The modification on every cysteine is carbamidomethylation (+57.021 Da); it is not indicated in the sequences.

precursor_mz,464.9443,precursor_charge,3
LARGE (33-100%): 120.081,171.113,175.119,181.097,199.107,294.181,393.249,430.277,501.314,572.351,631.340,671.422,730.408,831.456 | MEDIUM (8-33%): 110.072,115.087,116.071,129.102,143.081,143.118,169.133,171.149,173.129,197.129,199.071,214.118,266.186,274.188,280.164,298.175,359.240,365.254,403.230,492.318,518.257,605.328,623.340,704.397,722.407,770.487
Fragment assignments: 175.12 -> y1 +R, 359.24 -> y3 +AL, 430.28 -> y4 +A, 501.31 -> y5 +A, 572.35 -> y6 +A, 671.42 -> y7 +V, 770.49 -> y8 +V, 623.34 -> b6, 722.41 -> b7 +V, 199.07 -> b2-H2O, 605.33 -> b6-H2O, 704.40 -> b7-H2O, 214.12 -> AAA internal, 280.16 -> SLP-H2O internal, 294.18 -> PPV internal, 298.18 -> SLP internal, 393.25 -> PPVV internal, 492.32 -> PPVVV internal
Rank 1: ESLPPVVVAAAALR, probability 99%
Formula: C63H109N17O18
Error: -1.8 ppm
Backbone bonds with an ion: 7 of 13
Residues whose order the peaks leave open: E1-V6, A12-L13

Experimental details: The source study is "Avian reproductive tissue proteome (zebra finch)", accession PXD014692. Sample: Taeniopygia guttata. Conditions of this sample: run type: fraction series; extract: RIPA buffer protein extract, SDS-PAGE in-gel tryptic digest. Digested with trypsin. Precursors were fragmented using HCD; instrument: Q Exactive.